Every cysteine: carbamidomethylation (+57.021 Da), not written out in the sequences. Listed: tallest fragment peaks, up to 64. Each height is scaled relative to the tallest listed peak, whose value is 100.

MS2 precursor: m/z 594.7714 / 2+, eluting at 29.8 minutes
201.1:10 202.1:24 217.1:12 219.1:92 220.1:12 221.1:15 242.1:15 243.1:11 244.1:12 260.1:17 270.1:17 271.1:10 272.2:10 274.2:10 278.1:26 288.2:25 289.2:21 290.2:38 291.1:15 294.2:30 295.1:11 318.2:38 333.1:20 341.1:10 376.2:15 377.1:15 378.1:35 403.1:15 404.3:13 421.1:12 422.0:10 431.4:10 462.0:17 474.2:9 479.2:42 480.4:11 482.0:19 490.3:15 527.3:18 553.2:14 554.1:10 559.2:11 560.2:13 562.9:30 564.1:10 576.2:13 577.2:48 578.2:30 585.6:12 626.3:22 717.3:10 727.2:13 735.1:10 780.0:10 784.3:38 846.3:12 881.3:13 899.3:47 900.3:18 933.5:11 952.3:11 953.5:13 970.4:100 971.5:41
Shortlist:
1. AM(ox)AN(deam)GTFGQFK (0.99)
Mods: oxidation on M2 and deamidation on N4
Formula: C52H77N13O17S
Precursor mass error: +0.1 ppm
Share of listed intensity explained: 41%
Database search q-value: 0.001
Protein: Probable NADH-dependent butanol dehydrogenase 1 (yugJ, O05239)
Protein positions: 362-372
Assigned peaks:
201.1,b(2)-H2O
219.1,b(2)
290.2,b(3)
294.2,y(2)
377.1,a(4)
462.0,b(5)
479.2,y(4)
559.2,y(10)++
585.6,prec-H2O++
626.3,y(5)
727.2,y(6)
784.3,y(7)
899.3,y(8)
900.3,y(8) isotope
970.4,y(9)
971.5,y(9) isotope

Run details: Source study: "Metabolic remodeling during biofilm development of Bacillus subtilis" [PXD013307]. Material from Bacillus subtilis subsp. subtilis NCIB 3610 = ATCC 6051 = DSM 10 was analysed. Sample details: strain: NCIB 3610; material: pellicle biofilm cells; time: 32 h. Digested with trypsin. MS2 fragmentation method: HCD. MS2 resolution: low (0.5 m/z tolerance).